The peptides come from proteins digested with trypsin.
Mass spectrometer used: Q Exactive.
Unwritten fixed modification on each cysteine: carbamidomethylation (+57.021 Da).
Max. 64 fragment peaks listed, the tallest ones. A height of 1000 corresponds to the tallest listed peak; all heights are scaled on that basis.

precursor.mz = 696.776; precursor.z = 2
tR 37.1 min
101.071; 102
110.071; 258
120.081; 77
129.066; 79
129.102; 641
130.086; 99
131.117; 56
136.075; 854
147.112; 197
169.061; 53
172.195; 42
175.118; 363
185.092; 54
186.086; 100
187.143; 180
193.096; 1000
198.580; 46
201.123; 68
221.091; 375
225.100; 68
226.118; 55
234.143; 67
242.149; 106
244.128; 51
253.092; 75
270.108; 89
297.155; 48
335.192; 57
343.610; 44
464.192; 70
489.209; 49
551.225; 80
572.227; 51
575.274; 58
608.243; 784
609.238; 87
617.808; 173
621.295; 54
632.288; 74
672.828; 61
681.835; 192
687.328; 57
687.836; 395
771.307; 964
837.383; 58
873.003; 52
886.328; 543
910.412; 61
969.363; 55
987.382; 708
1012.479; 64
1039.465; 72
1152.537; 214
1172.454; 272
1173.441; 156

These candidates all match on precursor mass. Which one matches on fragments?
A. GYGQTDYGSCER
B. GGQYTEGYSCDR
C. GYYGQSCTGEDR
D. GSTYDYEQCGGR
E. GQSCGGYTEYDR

Candidate A.

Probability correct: 99%
Assignments: 175.118 y1 | 464.192 y3 | 551.225 y4 | 608.243 y5 | 771.307 y6 | 886.328 y7 | 987.382 y8 | 1172.454 y10 | 221.091 b2 | 969.363 y8-18 | 489.209 b5-18 | 193.096 a2 | 186.086 int(GQ) | 101.071 imm(Q) | 136.075 imm(Y)